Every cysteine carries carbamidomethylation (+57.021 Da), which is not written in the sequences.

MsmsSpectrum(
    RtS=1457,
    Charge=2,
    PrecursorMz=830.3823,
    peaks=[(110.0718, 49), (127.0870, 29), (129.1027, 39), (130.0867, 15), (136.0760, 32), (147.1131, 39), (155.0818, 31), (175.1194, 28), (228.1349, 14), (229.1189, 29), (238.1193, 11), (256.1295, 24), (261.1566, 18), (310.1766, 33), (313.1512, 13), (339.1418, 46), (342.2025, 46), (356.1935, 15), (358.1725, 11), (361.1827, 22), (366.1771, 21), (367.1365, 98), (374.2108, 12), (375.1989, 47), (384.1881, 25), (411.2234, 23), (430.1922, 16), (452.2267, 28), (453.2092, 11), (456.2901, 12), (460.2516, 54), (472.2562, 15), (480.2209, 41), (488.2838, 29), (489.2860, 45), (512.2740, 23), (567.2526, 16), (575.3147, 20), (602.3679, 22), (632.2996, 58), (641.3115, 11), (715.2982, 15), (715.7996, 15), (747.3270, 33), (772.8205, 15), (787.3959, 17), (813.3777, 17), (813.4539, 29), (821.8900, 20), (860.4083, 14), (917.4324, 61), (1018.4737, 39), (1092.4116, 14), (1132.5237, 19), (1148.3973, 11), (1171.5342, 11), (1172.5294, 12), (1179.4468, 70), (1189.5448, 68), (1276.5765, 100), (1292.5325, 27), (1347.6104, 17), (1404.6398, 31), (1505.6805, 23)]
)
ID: GPTGASGNTGLDGDVGER (prob. 99%)
PTMs: none
Theoretical neutral mass: 1658.7496 Da
Intensity explained: 44%
Bond coverage: 14 of 17
From protein: Collagen alpha-1(I) chain-like isoform X1 (LOC116299574, A0A6P8IAA5)
Residues: 415-432
Neutral mass: 1658.750 Da
Residues whose order the peaks leave open: G1-P2, G13-D14, G16-E17
Peak assignments:
175.1194	y_1
361.1827	y_3
460.2516	y_4
632.2996	y_6
747.3270	y_7
860.4083	y_8
917.4324	y_9
1018.4737	y_10
1132.5237	y_11
1189.5448	y_12
1276.5765	y_13
1347.6104	y_14
1404.6398	y_15
1505.6805	y_16
155.0818	b_2
256.1295	b_3
313.1512	b_4
384.1881	b_5
1171.5342	y_12-H2O
238.1193	b_3-H2O
366.1771	b_5-H2O
453.2092	b_6-H2O
127.0870	a_2
228.1349	a_3
356.1935	a_5
229.1189	internal LD
1172.5294	y_12-H2O 13C

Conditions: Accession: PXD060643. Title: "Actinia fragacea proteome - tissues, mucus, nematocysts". Derived from Actinia fragacea. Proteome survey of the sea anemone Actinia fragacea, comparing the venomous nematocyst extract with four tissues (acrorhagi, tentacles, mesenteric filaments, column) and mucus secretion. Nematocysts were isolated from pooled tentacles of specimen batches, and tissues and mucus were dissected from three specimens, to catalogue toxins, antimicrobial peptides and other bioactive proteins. Sample conditions: extract: SDT buffer protein extract, trypsin digest. The digesting enzyme was trypsin. The spectra come from Q Exactive HF, and fragmentation was by HCD.